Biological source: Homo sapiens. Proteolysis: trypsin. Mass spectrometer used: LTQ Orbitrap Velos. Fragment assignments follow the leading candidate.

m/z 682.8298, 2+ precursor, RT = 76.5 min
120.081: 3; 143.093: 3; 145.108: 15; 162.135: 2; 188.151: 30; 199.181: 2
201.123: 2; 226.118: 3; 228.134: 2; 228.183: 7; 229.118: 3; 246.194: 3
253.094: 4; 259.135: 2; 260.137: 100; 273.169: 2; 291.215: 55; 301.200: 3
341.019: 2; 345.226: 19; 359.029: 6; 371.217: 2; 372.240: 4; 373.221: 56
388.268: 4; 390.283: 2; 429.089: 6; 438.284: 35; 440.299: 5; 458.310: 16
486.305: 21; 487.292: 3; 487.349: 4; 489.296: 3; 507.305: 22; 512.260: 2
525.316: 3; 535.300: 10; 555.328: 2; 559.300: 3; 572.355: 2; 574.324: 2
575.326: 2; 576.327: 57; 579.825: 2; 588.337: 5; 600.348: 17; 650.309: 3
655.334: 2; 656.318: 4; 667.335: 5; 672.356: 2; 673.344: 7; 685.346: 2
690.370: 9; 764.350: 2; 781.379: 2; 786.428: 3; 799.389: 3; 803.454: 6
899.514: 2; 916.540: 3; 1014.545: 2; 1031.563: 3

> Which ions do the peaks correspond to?
- y_1 +K[iTRAQ4plex], 291.215
- y_2 +F, 438.284
- b_1 +[iTRAQ4plex]-D, 260.137
- b_2 +L, 373.221
- b_3 +L, 486.305
- b_4 +N, 600.348
- y_3-H3PO4, 507.305
- y_4-H3PO4, 667.335
- y_5-H3PO4, 781.379
- a_2, 345.226
- a_3, 458.310
- a_4, 572.355
- internal LN, 228.134
- immonium F, 120.081
- whole tag, 145.108

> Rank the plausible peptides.
[iTRAQ4plex]-DLLNC[Carbamidomethyl]S[Phospho]FK[iTRAQ4plex]
Est. probability: 99%

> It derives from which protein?
Nicotinamide phosphoribosyltransferase (NAMPT, P43490), residues 393 to 400.

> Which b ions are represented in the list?
b1, b2, b3 and b4.

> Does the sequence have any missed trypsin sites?
Count: 0.

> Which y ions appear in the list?
y1 and y2.